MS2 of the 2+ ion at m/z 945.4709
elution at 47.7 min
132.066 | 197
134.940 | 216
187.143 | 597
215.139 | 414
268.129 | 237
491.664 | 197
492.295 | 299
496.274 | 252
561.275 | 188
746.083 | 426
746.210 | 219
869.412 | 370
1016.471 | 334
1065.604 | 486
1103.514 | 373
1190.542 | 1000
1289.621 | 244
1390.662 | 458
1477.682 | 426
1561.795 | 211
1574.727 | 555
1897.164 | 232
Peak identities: [(492.30, "y4"), (869.41, "y7"), (1016.47, "y8"), (1103.51, "y9"), (1190.54, "y10"), (1289.62, "y11"), (1390.66, "y12"), (1477.68, "y13"), (1574.73, "y14"), (215.14, "b2"), (187.14, "a2")]
Putative peptide: TLTPSTVSSFFDDFVAR - 0.99
Monoisotopic mass: 1888.9207 Da; Error: +3.5 ppm; Intensity explained: 64%; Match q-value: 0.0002; Protein match: protein disulfide-isomerase (BN1205_064730, B9PM19); Position in protein: 449-465; Observed mass: 1888.927 Da

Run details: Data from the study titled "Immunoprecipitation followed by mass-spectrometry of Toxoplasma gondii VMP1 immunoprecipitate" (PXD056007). Biological source: Toxoplasma gondii RH. Sample details: strain: RH TIR1; material: tachyzoites grown in human foreskin fibroblasts; genotype: parental (RHTIR1); treatment: no auxin (IAA); time: 48 h post-infection; extract: anti-HA immunoprecipitate. Proteins were proteolysed with trypsin. Peptides were fragmented with HCD and the spectra were recorded on Q Exactive HF.